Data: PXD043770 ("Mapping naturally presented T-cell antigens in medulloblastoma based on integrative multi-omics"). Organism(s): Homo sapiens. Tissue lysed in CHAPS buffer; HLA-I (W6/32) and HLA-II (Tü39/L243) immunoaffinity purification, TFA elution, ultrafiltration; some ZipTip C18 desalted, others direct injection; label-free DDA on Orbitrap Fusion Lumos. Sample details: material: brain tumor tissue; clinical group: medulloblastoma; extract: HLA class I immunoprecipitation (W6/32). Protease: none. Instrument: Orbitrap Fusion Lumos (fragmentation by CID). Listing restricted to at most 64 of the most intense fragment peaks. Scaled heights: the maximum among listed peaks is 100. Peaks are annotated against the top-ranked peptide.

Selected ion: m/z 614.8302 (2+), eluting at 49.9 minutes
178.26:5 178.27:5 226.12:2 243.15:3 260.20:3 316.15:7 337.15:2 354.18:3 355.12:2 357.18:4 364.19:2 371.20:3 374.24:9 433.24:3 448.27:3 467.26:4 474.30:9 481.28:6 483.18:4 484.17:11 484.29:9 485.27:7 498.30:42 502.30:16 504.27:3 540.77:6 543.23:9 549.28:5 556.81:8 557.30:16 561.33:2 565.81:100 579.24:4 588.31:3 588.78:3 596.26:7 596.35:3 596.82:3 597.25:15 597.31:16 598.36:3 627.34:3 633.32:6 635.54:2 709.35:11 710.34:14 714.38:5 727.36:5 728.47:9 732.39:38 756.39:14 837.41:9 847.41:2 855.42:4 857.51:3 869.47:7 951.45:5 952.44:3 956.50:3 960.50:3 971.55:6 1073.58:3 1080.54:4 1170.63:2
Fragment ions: y2 260.20 | y3 374.24 | y4 502.30 | y6 728.47 | y7 857.51 | y8 971.55 | b6 727.36 | b7 855.42 | b9++ 549.28 | y4-H2O 484.29 | y4-NH3 485.27 | y5-NH3 598.36 | b3-NH3 355.12 | b4-H2O 483.18 | b4-NH3 484.17 | b5-NH3 597.25 | b6-H2O 709.35 | b6-NH3 710.34 | b7-H2O 837.41 | b8-H2O 951.45 | b8-NH3 952.44 | b9-NH3 1080.54 | b9-NH3++ 540.77 | internal NEL 357.18 | internal QNK 371.20
Match: QENELLQNKL
Match probability: 99%
PTMs: none
Elemental formula: C52H89N15O19
Theoretical neutral mass: 1227.6459 Da
Mass error: -0.1 ppm
Explained intensity: 32%
Backbone bonds with an ion: 7 of 9
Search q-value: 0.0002
Source protein: Macoilin (MACO1, Q8N5G2)
Protein positions: 430-439
Organism: Homo sapiens
Looks chimeric with: RLLDEEISRV, charge 2, m/z 615.35; its peaks: y4 474.30 | b4 498.30 | b5 627.34 | y6 732.39 | b6 756.39 | y7 847.41 | b7 869.47 | b8 956.50 | y8 960.50 | y9 1073.58